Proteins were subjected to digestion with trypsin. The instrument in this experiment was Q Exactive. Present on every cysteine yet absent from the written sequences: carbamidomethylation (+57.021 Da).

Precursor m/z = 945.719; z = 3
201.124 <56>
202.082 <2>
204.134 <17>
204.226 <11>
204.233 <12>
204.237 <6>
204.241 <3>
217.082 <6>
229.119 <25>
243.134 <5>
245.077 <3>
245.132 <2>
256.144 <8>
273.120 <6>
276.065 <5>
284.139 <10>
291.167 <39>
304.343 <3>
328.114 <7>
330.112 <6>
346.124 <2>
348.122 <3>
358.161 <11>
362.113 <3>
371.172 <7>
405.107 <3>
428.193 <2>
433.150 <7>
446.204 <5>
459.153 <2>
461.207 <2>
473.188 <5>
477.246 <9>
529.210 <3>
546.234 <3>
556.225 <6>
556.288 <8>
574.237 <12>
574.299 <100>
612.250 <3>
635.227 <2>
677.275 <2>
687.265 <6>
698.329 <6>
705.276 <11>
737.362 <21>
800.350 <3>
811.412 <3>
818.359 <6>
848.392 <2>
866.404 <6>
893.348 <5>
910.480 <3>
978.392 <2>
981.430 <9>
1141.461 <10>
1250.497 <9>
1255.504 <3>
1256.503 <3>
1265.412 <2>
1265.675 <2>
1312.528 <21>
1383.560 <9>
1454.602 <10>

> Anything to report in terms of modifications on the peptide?
No, there is none to report.

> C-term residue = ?
Residue: lysine (K).

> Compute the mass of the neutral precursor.
In daltons, 2834.135, from (m/z − 1.00728) × 3.

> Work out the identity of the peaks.
574.299 = y5, 201.124 = a2, 291.167 = y3, 229.119 = b2, 737.362 = y6, 1312.528 = y11, 204.134 = y2, 574.237 = b5, 358.161 = b3, 705.276 = b6, 1454.602 = y13, 1141.461 = y9, 284.139 = int(PW), 1383.560 = y12, 477.246 = y4, 981.430 = y8, 1250.497 = b11, 556.288 = y5-H2O, 256.144 = int(PW-CO), 371.172 = int(PWS), 433.150 = int(CSNA), 328.114 = int(EDT-H2O), 330.112 = int(DTM-H2O), 818.359 = b7, 687.265 = b6-H2O, 217.082 = int(DT), 556.225 = b5-H2O, 273.120 = int(SNA), 866.404 = y7, 473.188 = b4, 276.065 = int(CD), 243.134 = int(LE), 800.350 = b7-H2O, 405.107 = int(CDE), 1256.503 = y10 iso1, 1255.504 = y10, 348.122 = int(DTM), 245.077 = int(ED), 362.113 = int(CSN), 428.193 = int(PWSG), 346.124 = int(EDT), 848.392 = y7-H2O, 202.082 = int(SN), 978.392 = b8, 245.132 = int(ML), 461.207 = int(DTML)

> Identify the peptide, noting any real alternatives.
DLEDTMLCSNAMAAGNCDEYPWSGK (confidence 99%)

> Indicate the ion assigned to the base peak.
The annotation at m/z 574.299 is y5, which stands for the last 5 residues (PWSGK), charge 1+.

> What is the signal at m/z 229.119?
Identity of m/z 229.119: b2 - the first 2 residues (DL), charge 1+.

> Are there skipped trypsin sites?
Zero.

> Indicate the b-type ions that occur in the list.
b2, b3, b4, b5, b6, b7, b8 and b11.